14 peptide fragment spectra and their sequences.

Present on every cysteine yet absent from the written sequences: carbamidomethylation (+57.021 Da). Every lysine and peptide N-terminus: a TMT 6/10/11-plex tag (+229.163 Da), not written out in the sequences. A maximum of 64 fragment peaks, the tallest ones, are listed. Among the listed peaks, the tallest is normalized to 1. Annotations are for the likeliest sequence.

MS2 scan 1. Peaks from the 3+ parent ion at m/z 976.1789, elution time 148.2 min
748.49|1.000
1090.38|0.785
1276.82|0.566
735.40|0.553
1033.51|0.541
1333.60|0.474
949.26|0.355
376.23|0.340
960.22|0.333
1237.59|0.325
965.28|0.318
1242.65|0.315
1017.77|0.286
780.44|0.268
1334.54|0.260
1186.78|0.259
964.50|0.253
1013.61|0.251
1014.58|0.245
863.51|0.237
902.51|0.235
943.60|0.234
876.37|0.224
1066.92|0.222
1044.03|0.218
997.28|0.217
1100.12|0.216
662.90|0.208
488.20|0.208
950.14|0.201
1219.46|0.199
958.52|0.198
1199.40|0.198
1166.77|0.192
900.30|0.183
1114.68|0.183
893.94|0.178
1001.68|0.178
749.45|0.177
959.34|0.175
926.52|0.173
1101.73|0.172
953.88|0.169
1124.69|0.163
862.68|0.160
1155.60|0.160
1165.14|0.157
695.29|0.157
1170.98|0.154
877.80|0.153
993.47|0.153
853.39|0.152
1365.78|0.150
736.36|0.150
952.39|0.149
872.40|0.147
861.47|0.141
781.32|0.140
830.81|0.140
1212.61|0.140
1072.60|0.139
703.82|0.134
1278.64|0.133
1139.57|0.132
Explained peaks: y(4) = 488.20 | y(6) +PY = 748.49 | y(7) +L = 861.47 | y(10) +NFD = 1237.59 | y(11) +Q = 1365.78 | b(6) = 900.30 | b(7) +I = 1013.61 | b(8) +T = 1114.68 | b(14)++ = 902.51 | b(16)++ +FD = 1033.51 | b(17)++ +L = 1090.38 | b(20)++ +PYL = 1276.82 | b(21)++ +I = 1333.60 | y(8)-H2O = 958.52 | y(6) 13C = 749.45
Leading candidate: IMDPDVITGYNIQNFDLPYLISR, 90%
PTMs: only the fixed ones
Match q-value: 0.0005
Observed mass: 2925.515 Da

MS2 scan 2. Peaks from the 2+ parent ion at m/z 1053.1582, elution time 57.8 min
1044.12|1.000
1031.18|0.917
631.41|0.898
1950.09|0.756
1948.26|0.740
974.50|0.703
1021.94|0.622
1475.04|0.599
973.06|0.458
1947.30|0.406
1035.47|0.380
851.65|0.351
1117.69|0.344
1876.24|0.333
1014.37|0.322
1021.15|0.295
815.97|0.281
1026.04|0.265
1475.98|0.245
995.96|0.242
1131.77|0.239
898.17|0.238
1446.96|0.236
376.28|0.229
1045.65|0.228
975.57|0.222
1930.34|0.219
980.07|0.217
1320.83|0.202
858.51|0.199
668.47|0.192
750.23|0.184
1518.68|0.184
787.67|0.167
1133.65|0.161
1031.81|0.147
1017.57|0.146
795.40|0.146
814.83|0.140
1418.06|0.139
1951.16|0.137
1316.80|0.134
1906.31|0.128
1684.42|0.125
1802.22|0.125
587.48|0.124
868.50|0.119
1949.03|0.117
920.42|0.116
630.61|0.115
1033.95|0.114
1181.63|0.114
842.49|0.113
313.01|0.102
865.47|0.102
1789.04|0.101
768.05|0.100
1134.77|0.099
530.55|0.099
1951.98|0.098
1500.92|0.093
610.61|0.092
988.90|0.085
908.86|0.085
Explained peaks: y(1) +K = 376.28 | y(4) +PSA = 631.41 | y(6) +GK = 1045.65 | y(8)++ +SS = 610.61 | y(9) +T = 1320.83 | b(1) +K = 587.48 | b(7) = 1117.69 | b(8) +K = 1475.04 | y(11)-H2O = 1500.92 | b(4)-H2O = 868.50 | a(4) = 858.51 | a(8) = 1446.96 | precursor-H2O++ = 1044.12 | b(8) 13C = 1475.98
Leading candidate: KTPTSSGKPSAK, 99%
PTMs: only the fixed ones
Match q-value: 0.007
Observed mass: 2104.302 Da

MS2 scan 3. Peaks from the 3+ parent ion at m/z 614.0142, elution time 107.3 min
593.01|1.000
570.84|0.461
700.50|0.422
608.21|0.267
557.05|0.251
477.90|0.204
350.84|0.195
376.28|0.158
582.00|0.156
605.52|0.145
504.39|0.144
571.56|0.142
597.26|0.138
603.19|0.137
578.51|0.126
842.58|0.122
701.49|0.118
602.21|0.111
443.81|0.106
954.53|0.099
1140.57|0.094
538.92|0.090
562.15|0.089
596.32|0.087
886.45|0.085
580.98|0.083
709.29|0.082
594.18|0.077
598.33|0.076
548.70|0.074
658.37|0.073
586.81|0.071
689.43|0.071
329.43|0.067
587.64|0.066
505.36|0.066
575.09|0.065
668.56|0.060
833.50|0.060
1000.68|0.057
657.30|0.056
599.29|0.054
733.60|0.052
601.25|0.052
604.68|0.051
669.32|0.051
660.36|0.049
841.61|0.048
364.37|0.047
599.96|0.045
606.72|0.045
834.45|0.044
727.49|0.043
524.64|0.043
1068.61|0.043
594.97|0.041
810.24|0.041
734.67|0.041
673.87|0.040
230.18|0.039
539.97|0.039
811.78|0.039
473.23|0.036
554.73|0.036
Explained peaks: y(1) +K = 376.28 | y(2) +Q = 504.39 | y(4) +PV = 700.50 | y(4)++ = 350.84 | y(5) +W = 886.45 | y(5)++ = 443.81 | y(6) +N = 1000.68 | b(4) = 727.49 | b(4)++ = 364.37 | b(6) +LN = 954.53 | b(6)++ = 477.90 | b(7) +W = 1140.57 | b(7)++ = 570.84 | b(3)-H2O = 596.32 | b(4)-H2O = 709.29 | precursor-H2O+++ = 608.21 | y(2) 13C = 505.36 | y(4) 13C = 701.49
Leading candidate: SHCILNWPVQK, 99%
PTMs: only the fixed ones
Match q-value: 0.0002
Observed mass: 1839.021 Da

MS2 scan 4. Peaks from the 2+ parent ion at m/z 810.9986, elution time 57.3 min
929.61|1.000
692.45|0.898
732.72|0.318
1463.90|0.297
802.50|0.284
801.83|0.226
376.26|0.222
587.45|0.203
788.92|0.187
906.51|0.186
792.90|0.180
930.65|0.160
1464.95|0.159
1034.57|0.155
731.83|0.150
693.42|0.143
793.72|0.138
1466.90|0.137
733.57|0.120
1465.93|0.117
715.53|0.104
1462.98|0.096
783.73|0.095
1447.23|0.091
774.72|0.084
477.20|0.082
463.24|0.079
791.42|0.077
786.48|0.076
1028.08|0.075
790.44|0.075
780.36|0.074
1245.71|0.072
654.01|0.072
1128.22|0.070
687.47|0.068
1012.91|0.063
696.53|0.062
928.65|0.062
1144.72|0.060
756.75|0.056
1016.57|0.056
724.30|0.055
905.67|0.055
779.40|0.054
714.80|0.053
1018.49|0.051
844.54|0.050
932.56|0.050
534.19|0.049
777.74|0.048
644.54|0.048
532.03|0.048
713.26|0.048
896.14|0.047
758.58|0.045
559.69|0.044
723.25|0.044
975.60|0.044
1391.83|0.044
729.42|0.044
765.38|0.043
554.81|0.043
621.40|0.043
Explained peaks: y(1) +K = 376.26 | y(2) +T = 477.20 | y(4) +TN = 692.45 | y(6) +VD = 906.51 | y(7) +Q = 1034.57 | b(1) +K = 587.45 | b(2) +Q = 715.53 | b(4) +VD = 929.61 | b(6) +TN = 1144.72 | b(7) +T = 1245.71 | y(5)-NH3 = 790.44 | y(7)-H2O = 1016.57 | a(2) = 687.47 | precursor-H2O++ = 801.83 | y(4) 13C = 693.42 | b(4) 13C = 930.65
Leading candidate: KQVDTNTK, 95%
PTMs: only the fixed ones
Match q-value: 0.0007
Observed mass: 1619.983 Da

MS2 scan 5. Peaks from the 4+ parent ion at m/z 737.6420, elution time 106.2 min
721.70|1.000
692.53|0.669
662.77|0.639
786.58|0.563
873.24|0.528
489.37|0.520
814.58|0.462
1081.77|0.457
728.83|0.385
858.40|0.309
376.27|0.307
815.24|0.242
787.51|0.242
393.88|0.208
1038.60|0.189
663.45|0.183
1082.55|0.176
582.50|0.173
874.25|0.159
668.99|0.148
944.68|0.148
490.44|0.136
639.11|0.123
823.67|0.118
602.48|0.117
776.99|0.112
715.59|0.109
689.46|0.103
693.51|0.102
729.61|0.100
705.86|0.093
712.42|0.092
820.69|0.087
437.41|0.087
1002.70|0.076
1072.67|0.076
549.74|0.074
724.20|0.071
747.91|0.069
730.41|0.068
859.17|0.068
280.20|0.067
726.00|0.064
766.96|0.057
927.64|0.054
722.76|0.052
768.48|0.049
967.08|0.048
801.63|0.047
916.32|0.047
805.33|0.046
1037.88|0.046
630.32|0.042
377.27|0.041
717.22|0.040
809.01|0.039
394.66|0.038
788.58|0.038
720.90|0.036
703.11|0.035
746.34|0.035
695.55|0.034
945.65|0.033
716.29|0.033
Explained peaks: y(1) +K = 376.27 | y(2) +I = 489.37 | y(3) +L = 602.48 | y(4) +S = 689.46 | y(5) +P = 786.58 | y(5)++ = 393.88 | y(6)++ +S = 437.41 | y(7) +A = 944.68 | b(13)++ = 766.96 | b(14)++ +L = 823.67 | b(15)++ +V = 873.24 | b(17)++ +ST = 967.08 | b(18)++ +A = 1002.70 | b(20)++ +AS = 1081.77 | y(5)-H2O = 768.48 | y(7)-NH3 = 927.64 | b(12)-H2O++ = 692.53 | b(14)-H2O++ = 814.58 | y(1) 13C = 377.27 | y(2) 13C = 490.44 | y(5) 13C = 787.51 | y(7) 13C = 945.65
Leading candidate: SSSSSSQPEHSAMLVSTAASPSLIK, 99%
PTMs: only the fixed ones
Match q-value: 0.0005
Observed mass: 2946.539 Da

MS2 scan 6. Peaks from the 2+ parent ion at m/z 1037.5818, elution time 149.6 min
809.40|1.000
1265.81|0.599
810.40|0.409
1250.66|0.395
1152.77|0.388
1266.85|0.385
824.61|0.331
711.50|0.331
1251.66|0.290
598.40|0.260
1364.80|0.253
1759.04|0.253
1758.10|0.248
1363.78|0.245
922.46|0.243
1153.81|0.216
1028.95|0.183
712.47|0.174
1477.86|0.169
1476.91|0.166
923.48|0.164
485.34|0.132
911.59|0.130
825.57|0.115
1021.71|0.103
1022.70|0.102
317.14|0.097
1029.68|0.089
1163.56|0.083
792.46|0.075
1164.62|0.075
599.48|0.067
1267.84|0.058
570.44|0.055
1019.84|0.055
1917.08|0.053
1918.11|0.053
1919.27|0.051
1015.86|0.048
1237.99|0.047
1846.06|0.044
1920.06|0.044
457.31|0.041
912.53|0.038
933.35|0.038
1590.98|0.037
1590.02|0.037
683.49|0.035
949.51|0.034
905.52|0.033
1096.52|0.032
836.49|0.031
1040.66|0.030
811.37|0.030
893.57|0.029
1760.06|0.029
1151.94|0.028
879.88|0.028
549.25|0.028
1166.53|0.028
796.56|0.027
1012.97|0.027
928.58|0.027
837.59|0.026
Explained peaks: y(4) = 549.25 | y(6) +PY = 809.40 | y(7) +L = 922.46 | y(9) +QL = 1163.56 | y(10) +S = 1250.66 | y(11) +L = 1363.78 | y(12) +L = 1476.91 | y(13) +L = 1590.02 | y(15) +PA = 1758.10 | b(1) +S = 317.14 | b(3) +PA = 485.34 | b(4) +L = 598.40 | b(5) +L = 711.50 | b(6) +L = 824.61 | b(7) +S = 911.59 | b(9) +QL = 1152.77 | b(10) +L = 1265.81 | y(6)-NH3 = 792.46 | y(7)-NH3 = 905.52 | b(7)-H2O = 893.57 | b(8)-H2O = 1021.71 | a(3) = 457.31 | a(4) = 570.44 | a(5) = 683.49 | a(6) = 796.56 | precursor-H2O++ = 1028.95 | b(4) 13C = 599.48 | y(6) 13C = 810.40 | b(6) 13C = 825.57 | b(7) 13C = 912.53 | y(7) 13C = 923.48 | b(9) 13C = 1153.81 | y(9) 13C = 1164.62 | y(10) 13C = 1251.66 | b(10) 13C = 1266.85 | y(11) 13C = 1364.80 | y(12) 13C = 1477.86 | y(13) 13C = 1590.98 | y(15) 13C = 1759.04
Leading candidate: SPALLLSQLLPYMENR, 99%
PTMs: only the fixed ones
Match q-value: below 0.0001
Observed mass: 2073.149 Da

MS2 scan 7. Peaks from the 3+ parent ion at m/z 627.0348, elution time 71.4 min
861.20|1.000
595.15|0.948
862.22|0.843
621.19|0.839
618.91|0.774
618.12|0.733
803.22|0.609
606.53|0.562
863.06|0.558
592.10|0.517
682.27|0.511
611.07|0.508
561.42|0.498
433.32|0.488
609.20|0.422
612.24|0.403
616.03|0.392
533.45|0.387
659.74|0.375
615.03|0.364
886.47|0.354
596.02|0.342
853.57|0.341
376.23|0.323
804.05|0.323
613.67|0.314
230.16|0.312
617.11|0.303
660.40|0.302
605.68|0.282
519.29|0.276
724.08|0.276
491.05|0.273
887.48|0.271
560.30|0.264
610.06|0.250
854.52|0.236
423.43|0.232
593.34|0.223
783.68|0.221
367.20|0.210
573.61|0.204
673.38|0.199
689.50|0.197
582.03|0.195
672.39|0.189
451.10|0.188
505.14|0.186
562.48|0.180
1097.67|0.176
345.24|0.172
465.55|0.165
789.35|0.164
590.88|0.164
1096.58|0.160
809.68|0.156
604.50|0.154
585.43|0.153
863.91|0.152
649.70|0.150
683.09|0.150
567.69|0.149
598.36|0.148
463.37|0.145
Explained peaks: y(1) +K = 376.23 | y(2) +G = 433.32 | y(3) +Q = 561.42 | y(4) +V = 660.40 | b(3)++ +KEE = 423.43 | b(4)++ +Y = 505.14 | b(5)++ +G = 533.45 | b(6)++ +P = 582.03 | b(8)++ +GV = 659.74 | b(9)++ +Q = 724.08 | precursor-H2O+++ = 621.19 | y(3) 13C = 562.48
Leading candidate: KEEYGPGVQGK, 99%
PTMs: only the fixed ones
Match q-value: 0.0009
Observed mass: 1878.083 Da

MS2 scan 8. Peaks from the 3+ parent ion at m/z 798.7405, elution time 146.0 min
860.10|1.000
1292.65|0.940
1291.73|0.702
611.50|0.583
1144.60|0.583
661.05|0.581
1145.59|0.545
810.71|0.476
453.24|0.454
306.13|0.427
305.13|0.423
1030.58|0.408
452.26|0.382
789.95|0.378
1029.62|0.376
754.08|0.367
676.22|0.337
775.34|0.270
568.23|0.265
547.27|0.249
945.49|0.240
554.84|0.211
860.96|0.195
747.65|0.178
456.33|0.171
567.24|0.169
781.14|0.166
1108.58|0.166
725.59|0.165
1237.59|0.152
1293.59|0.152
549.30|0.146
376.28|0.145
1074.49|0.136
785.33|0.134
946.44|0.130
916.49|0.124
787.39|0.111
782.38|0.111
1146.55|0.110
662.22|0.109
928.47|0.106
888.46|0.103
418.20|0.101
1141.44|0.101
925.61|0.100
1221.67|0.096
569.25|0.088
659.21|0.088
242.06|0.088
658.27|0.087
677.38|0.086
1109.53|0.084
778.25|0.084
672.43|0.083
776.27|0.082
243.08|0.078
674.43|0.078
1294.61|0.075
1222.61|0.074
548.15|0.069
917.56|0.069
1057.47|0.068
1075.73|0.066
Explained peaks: y(3) +ENR = 418.20 | y(4) +E = 547.27 | y(5) +E = 676.22 | y(6) +V = 775.34 | y(7) +L = 888.46 | y(8) +G = 945.49 | y(9) +E = 1074.49 | b(8) = 1108.58 | b(9) +L = 1221.67 | b(9)++ = 611.50 | b(10)++ +V = 661.05 | b(11)++ +E = 725.59 | b(12)++ +G = 754.08 | b(13)++ +L = 810.71 | b(14)++ +V = 860.10 | y(5)-H2O = 658.27 | y(5)-NH3 = 659.21 | y(8)-NH3 = 928.47 | y(9)-NH3 = 1057.47 | y(4) 13C = 548.15 | y(5) 13C = 677.38 | y(6) 13C = 776.27 | y(8) 13C = 946.44 | b(8) 13C = 1109.53 | b(9) 13C = 1222.61
Leading candidate: MYLGEGEVLVEGLVEEENR, 90%
PTMs: only the fixed ones
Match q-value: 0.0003
Observed mass: 2393.200 Da

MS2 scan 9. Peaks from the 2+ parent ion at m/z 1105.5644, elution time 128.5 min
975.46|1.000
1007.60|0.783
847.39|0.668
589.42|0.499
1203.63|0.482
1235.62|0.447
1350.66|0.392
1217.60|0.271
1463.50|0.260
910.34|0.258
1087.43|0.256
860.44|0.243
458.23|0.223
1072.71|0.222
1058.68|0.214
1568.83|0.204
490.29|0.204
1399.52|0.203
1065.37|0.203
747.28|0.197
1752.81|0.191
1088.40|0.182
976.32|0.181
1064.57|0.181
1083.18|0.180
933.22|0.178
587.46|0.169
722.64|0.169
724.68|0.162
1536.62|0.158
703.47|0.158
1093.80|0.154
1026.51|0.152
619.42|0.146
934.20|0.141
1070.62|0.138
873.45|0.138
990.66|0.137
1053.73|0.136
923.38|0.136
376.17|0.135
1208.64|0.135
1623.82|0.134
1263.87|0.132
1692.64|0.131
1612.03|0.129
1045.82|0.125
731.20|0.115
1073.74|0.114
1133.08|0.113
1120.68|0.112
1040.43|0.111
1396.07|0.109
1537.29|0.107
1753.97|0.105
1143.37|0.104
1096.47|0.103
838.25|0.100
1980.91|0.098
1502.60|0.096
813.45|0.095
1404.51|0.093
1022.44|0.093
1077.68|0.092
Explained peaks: y(1) +K = 376.17 | y(2) +N = 490.29 | y(3) +E = 619.42 | y(4) +Q = 747.28 | y(6) +FL = 1007.60 | y(8) +EV = 1235.62 | y(9) +D = 1350.66 | y(11) +GE = 1536.62 | y(12) +S = 1623.82 | y(13) +E = 1752.81 | b(2) +LD = 458.23 | b(3) +E = 587.46 | b(5) +SG = 731.20 | b(7) +ED = 975.46 | b(9) +EV = 1203.63 | b(11) +FL = 1463.50 | y(8)-H2O = 1217.60 | a(5) = 703.47 | y(5) or b(6) = 860.44 | precursor-H2O++ = 1096.47 | b(7) 13C = 976.32 | y(13) 13C = 1753.97
Leading candidate: LDESGEDEVFLQENK, 99%
PTMs: only the fixed ones
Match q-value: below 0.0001
Observed mass: 2209.114 Da

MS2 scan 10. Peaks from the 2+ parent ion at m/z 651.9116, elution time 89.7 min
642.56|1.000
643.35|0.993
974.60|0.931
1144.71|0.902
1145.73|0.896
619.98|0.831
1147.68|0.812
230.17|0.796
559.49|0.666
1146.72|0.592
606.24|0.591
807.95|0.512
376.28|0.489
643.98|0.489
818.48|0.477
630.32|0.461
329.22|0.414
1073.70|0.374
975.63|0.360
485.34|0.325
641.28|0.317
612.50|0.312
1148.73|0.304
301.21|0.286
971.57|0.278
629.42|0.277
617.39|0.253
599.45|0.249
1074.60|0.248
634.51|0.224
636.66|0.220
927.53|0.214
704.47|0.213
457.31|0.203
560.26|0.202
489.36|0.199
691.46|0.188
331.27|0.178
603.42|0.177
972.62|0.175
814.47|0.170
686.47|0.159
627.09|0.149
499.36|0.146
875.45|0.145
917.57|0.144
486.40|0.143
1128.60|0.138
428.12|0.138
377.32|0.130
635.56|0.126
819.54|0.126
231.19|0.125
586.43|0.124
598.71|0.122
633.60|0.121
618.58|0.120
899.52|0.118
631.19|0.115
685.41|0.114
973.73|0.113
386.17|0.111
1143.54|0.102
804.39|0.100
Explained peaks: y(1) +K = 376.28 | y(2) +L = 489.36 | y(3) +N = 603.42 | y(4) +T = 704.47 | y(5) +N = 818.48 | y(6) +V = 917.57 | y(7) +G = 974.60 | b(1) +V = 329.22 | b(2) +G = 386.17 | b(3) +V = 485.34 | b(4) +N = 599.45 | b(6) +TN = 814.47 | b(7) +L = 927.53 | y(3)-NH3 = 586.43 | y(4)-H2O = 686.47 | a(1) = 301.21 | a(3) = 457.31 | y(6)-H2O or a(7) = 899.52 | y(1) 13C = 377.32 | b(3) 13C = 486.40 | y(5) 13C = 819.54 | y(7) 13C = 975.63
Leading candidate: VGVNTNLK, 99%
PTMs: only the fixed ones
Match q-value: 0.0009
Observed mass: 1301.809 Da

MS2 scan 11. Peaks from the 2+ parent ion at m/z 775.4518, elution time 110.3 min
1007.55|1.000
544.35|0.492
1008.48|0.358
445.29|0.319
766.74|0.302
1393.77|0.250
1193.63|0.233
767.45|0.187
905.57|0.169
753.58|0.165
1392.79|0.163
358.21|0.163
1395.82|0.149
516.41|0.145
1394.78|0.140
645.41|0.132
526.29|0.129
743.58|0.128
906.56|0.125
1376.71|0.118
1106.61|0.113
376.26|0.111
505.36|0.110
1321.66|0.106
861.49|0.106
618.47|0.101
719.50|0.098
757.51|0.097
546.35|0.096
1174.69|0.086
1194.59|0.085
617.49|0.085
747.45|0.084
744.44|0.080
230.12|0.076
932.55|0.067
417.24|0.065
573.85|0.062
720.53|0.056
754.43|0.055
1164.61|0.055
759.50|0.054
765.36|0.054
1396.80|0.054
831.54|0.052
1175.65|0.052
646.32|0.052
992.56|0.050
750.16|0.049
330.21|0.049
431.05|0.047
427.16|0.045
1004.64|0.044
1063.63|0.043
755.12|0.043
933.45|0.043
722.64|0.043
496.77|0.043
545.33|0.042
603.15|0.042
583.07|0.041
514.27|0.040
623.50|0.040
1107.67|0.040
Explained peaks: y(1) +K = 376.26 | y(2) +E = 505.36 | y(3) +I = 618.47 | y(4) +T = 719.50 | y(5) +W = 905.57 | y(6) +V = 1004.64 | b(3) +STQ = 546.35 | b(4) +V = 645.41 | b(5) +W = 831.54 | b(6) +T = 932.55 | b(8) +IE = 1174.69 | y(1)-H2O = 358.21 | y(8)++ or a(4) = 617.49 | precursor-H2O++ = 766.74 | b(4) 13C = 646.32 | y(4) 13C = 720.53 | y(5) 13C = 906.56 | b(6) 13C = 933.45 | b(8) 13C = 1175.65
Leading candidate: STQVWTIEK, 90%
PTMs: only the fixed ones
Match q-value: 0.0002
Observed mass: 1548.889 Da

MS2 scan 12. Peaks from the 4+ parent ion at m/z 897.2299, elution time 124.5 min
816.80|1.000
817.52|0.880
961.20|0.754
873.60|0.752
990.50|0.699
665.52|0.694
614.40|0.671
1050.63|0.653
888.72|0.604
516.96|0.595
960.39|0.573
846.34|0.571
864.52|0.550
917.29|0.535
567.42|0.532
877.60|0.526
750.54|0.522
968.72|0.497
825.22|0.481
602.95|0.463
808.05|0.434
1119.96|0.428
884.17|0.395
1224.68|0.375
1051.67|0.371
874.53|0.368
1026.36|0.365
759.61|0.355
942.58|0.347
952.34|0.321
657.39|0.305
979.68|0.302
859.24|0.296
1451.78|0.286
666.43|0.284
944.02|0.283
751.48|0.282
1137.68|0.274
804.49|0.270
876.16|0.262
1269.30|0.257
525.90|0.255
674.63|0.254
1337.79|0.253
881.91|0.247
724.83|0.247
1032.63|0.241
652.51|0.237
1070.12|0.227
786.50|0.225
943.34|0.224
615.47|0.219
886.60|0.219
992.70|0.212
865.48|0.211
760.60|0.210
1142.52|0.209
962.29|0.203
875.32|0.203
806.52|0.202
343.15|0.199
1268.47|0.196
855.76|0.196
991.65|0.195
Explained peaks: y(5) = 864.52 | y(7) +PA = 1032.63 | y(7)++ = 516.96 | y(8)++ +T = 567.42 | y(9)++ +A = 602.95 | y(10)++ +V = 652.51 | y(14)++ = 873.60 | y(15)++ +S = 917.29 | y(16)++ +S = 960.39 | y(17)++ +M = 1026.36 | y(19)++ +TS = 1119.96 | y(22)+++ +PTV = 846.34 | b(1) +L = 343.15 | b(8) = 979.68 | b(9) +A = 1050.63 | b(9)++ = 525.90 | b(12)++ +PTV = 674.63 | b(16)++ = 877.60 | b(21)++ = 1142.52 | b(18)-H2O++ = 968.72 | y(3) or b(4) = 614.40 | y(22)++ or b(24)-H2O++ = 1268.47 | b(9) 13C = 1051.67
Leading candidate: LGITPPGNAPTVTSMSSINNTVATPASYHTK, 99%
PTMs: only the fixed ones
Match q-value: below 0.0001
Observed mass: 3584.890 Da

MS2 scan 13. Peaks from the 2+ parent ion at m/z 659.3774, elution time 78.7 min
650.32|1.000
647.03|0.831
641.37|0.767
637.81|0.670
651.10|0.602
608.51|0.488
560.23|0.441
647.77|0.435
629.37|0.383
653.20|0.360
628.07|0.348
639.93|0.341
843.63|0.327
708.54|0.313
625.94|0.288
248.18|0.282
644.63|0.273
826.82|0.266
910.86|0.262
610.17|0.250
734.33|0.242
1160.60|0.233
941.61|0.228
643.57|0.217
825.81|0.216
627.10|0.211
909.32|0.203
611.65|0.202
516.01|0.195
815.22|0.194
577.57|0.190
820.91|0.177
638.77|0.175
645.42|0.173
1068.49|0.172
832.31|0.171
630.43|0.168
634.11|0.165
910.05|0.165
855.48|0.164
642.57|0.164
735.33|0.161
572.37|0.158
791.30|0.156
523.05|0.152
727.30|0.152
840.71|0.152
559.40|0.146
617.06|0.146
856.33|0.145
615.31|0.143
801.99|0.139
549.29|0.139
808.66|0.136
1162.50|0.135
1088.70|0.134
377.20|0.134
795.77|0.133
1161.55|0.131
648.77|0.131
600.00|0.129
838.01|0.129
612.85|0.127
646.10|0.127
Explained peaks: y(6) = 727.30 | y(8) +TL = 941.61 | b(1) +F = 377.20 | precursor-H2O++ = 650.32
Leading candidate: FTLSHSQLR, 90%
PTMs: only the fixed ones
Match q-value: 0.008
Observed mass: 1316.740 Da

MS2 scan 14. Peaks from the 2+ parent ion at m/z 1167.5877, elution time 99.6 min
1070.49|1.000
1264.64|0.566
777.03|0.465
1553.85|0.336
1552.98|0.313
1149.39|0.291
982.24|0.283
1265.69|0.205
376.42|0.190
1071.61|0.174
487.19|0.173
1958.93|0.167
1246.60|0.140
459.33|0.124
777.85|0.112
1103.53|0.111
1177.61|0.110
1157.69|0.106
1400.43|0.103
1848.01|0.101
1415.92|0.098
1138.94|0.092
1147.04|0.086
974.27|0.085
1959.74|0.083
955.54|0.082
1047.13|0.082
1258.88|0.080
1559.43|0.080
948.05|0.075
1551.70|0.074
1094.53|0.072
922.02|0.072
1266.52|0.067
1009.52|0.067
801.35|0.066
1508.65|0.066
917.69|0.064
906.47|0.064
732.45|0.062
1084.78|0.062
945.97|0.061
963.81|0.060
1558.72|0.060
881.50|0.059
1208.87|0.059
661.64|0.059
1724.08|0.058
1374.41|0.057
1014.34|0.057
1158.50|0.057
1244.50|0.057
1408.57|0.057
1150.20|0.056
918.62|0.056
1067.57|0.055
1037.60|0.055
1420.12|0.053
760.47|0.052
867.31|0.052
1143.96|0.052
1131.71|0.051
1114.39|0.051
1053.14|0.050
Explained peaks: y(1) +K = 376.42 | y(4) +GLD = 661.64 | y(5) +A = 732.45 | y(7) +SS = 906.47 | y(10) +PSS = 1177.61 | y(11) +S = 1264.64 | y(13) +ED = 1508.65 | y(16) +PLE = 1848.01 | b(2) +QE = 487.19 | b(6) = 955.54 | b(7) +D = 1070.49 | b(8) +S = 1157.69 | b(17) = 1958.93 | y(6)-H2O = 801.35 | y(11)-H2O = 1246.60 | a(2) = 459.33 | b(7) 13C = 1071.61 | b(8) 13C = 1158.50 | y(11) 13C = 1265.69 | b(17) 13C = 1959.74
Leading candidate: QEPLEEDSPSSSSAGLDK, 99%
PTMs: only the fixed ones
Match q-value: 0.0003
Observed mass: 2333.161 Da

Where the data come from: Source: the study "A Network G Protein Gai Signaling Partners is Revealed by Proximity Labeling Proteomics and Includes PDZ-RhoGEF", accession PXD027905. The sample derives from Homo sapiens. Reduction with DTT, chloroacetamide alkylation, trypsin digestion, C18 desalting, TMT10plex labeling, pooled, high-pH reversed-phase fractionation into 8 fractions; nano-LC C18 50 cm, Orbitrap Fusion, multinotch SPS-MS3 quantitation. Proteolysis was carried out with trypsin. Instrument and fragmentation method: Orbitrap Fusion, CID. Fragment masses are of low resolution, good to about 0.5 m/z.